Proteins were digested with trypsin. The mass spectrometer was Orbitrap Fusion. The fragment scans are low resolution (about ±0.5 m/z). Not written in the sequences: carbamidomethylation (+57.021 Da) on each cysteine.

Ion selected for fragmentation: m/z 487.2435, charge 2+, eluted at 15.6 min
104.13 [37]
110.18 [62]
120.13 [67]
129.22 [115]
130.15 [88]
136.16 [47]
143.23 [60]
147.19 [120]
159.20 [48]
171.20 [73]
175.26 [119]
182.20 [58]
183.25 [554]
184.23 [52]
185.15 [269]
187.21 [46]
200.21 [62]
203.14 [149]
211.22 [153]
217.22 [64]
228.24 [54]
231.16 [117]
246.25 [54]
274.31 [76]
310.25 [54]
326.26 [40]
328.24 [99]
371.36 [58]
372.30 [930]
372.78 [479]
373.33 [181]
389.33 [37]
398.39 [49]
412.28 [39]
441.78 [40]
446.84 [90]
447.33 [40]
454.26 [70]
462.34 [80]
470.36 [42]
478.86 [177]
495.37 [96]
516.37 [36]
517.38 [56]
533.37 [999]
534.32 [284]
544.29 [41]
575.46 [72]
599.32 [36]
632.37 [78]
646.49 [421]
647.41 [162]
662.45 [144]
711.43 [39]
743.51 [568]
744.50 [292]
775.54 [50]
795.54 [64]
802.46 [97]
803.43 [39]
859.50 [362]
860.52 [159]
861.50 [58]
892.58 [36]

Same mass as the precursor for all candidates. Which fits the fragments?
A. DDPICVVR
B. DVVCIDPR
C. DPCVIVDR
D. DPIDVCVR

DDPICVVR, choice A.

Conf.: 99%
Matched peaks: y4 at 533.37; y6++ at 372.30; y6 at 743.51; y5 at 646.49; y6 M+1 at 744.50; y4 M+1 at 534.32; y3 at 373.33; y5 M+1 at 647.41; a2 at 203.14; y1 at 175.26; b2 at 231.16; b3 at 328.24; y2 at 274.31; b3-H2O at 310.25; y4-NH3 at 516.37